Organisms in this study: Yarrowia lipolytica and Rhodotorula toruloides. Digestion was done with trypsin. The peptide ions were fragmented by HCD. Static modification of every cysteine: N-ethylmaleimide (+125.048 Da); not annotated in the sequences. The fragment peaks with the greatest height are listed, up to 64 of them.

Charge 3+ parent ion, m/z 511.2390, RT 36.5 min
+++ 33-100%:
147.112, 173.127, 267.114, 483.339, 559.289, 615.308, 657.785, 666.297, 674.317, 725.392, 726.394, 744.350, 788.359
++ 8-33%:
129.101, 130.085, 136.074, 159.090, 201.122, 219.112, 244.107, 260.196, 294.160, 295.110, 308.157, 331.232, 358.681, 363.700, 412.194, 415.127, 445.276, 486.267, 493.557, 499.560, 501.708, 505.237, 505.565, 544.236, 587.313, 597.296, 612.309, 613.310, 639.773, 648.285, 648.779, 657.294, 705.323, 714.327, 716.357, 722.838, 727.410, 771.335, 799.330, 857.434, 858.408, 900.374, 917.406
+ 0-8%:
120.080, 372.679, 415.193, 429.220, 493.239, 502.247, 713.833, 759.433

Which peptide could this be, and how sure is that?
* SLREEENDCALK | 0.99

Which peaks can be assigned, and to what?
147.112: y1+
260.196: y2+
331.232: y3+
559.289: y4+
674.317: y5+
788.359: y6+
917.406: y7+
666.297: y10++
722.838: y11++
201.122: b2+
486.267: b4+
615.308: b5+
308.157: b5++
744.350: b6+
372.679: b6++
129.101: y1-H2O+
130.085: y1-NH3+
657.294: y5-NH3+
771.335: y6-NH3+
900.374: y7-NH3+
657.785: y10-NH3++
713.833: y11-H2O++
714.327: y11-NH3++
597.296: b5-H2O+
173.127: a2+
587.313: a5+
716.357: a6+
505.237: parent-H2O+++
505.565: parent-NH3+++
415.127: int DCA
415.193: int REE
544.236: int REEE

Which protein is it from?
NEDD8-activating enzyme E1 regulatory subunit (AAT19DRAFT_9503, A0A2T0A2C8, Rhodotorula toruloides), residues 431 to 442; number of other genes with the same peptide: 1.

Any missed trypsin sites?
1 missed: after R3.